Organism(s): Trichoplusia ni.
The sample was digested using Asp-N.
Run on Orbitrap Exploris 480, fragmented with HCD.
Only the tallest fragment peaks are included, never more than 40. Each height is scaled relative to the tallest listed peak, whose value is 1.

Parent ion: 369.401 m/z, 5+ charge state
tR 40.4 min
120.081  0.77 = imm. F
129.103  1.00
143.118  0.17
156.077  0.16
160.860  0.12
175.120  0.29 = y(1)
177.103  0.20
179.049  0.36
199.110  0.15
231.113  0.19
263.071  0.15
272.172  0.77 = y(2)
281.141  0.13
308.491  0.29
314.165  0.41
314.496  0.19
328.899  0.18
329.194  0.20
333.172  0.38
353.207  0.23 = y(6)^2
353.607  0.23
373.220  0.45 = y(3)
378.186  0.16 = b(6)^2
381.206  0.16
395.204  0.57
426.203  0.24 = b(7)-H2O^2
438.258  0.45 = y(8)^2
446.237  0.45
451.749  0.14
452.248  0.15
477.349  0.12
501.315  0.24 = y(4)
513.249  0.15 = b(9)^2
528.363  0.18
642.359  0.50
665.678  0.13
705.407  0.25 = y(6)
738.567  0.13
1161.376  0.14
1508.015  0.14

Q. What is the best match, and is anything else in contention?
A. DMRHSKNVGLGFKTPR
Posterior probability: 0.99

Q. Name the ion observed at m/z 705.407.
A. Peak at m/z 705.407, assigned y(6): the last 6 residues (GFKTPR), charge 1+.

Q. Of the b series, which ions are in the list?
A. b6 and b9.